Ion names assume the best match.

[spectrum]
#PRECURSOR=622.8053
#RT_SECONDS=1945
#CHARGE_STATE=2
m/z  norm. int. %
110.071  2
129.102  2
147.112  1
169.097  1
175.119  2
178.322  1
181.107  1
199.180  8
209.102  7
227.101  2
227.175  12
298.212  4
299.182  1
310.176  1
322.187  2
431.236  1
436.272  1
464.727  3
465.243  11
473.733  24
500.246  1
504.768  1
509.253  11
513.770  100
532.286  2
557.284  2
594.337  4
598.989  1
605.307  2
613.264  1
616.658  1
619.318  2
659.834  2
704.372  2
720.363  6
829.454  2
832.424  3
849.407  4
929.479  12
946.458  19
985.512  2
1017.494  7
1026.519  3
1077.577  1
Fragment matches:
175.119 y1
465.243 y9²⁺
504.768 y10-H2O²⁺
513.770 y10²⁺
557.284 y11²⁺
704.372 y6
832.424 y8
929.479 y9
Call: MSPPGASLSNQR (high, 99%)
Chemical formula: C50H85N17O18S
Mass error: -1.5 ppm
Intensity explained: 47%
Bond coverage: 6 of 11
Neutral mass: 1243.596 Da
Residues whose order the peaks leave open: G5-A6, S7-Q11

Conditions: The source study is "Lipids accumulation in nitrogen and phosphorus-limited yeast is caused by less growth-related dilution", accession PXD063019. The study's record names Yarrowia lipolytica and Rhodotorula toruloides. Sample details: strain: IFO0880; material: cells; method: label-free data-dependent acquisition, Orbitrap Fusion Lumos. The proteins were cleaved with trypsin. Tandem mass spectra were obtained by HCD.